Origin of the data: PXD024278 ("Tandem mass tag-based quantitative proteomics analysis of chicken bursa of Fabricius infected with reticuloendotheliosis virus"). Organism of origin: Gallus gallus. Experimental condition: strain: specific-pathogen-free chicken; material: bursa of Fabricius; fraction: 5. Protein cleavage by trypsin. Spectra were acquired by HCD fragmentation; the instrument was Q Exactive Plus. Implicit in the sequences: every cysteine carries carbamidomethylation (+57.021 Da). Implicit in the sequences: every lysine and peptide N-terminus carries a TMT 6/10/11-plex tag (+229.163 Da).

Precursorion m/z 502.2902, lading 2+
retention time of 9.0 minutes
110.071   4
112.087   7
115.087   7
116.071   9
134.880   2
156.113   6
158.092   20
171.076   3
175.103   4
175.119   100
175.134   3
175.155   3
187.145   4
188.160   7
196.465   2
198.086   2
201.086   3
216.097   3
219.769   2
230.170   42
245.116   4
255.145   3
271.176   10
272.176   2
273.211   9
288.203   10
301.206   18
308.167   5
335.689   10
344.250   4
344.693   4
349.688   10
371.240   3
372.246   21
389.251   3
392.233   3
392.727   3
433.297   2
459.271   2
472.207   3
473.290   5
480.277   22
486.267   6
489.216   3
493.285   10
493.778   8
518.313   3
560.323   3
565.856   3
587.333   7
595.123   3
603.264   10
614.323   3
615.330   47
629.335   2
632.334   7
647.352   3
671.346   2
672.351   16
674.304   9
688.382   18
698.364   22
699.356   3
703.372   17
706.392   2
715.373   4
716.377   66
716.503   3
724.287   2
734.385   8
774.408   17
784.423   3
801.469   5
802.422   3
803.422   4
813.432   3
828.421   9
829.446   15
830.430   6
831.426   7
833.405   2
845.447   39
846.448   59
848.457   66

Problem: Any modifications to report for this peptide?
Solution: No, none.

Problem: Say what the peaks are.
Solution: 112.087 imm. R-NH3; 158.092 y(1)-NH3; 175.119 y(1); 198.086 int. NT-H2O; 201.086 int. AE; 216.097 int. NT; 230.170 whole tag; 271.176 y(2)-NH3; 273.211 a(1); 288.203 y(2); 301.206 b(1); 344.250 a(2); 371.240 y(3)-H2O; 372.246 b(2); 389.251 y(3); 473.290 a(3); 486.267 y(4)-NH3; 493.285 prec-H2O 2+; 493.778 prec-NH3 2+; 587.333 a(4); 614.323 y(5)-H2O; 615.330 b(4); 632.334 y(5); 688.382 a(5); 698.364 b(5)-H2O; 699.356 b(5)-NH3; 703.372 y(6); 716.377 b(5)

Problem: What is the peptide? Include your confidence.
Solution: {"AAENTIR": "fairly confident, 95%"}
Another precursor seems to contribute: QTTSSVAGGPCGR (3+, m/z 502.92): 560.323 b(3); 603.264 y(6); 647.352 b(4); 674.304 y(7); 734.385 b(5)